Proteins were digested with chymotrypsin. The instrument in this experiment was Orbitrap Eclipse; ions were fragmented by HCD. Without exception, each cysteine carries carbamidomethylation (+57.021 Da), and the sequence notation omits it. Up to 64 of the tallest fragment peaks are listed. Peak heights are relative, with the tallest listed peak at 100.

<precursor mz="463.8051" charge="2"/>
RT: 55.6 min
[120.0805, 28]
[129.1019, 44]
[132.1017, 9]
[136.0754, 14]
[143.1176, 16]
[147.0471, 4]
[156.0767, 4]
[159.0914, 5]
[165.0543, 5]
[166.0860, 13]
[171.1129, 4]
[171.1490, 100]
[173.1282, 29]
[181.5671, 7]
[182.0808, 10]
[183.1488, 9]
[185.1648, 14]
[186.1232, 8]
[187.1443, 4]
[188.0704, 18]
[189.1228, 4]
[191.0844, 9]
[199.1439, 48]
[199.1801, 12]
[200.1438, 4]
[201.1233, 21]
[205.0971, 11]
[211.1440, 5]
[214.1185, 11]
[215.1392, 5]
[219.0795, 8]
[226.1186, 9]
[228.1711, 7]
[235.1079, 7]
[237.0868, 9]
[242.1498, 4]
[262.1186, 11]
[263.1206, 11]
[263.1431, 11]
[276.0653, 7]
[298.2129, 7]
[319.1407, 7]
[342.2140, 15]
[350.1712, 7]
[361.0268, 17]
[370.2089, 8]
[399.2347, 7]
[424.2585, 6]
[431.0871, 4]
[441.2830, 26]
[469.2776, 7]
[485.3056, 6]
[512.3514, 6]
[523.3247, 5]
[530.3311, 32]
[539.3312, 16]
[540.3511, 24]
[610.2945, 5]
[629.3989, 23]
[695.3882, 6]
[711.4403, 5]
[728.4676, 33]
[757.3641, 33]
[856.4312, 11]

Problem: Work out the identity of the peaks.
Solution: y1+ = 132.1017 | y2+ = 189.1228 | y5+ = 530.3311 | y6+ = 629.3989 | y7+ = 728.4676 | b2+ = 199.1439 | b3+ = 298.2129 | y2-H2O+ = 171.1129 | y7-NH3+ = 711.4403 | a2+ = 171.1490 | int VKN = 342.2140 | int KNVG = 399.2347 | int VVKN = 441.2830

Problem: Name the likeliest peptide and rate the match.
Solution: VVVVKNVGL
Posterior probability: 99%
Other candidates: none close

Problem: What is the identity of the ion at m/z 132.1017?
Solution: The ion at m/z 132.1017 is y1+, corresponding to the last residue (L), charge 1+.

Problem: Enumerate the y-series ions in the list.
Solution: y1, y2, y5, y6 and y7.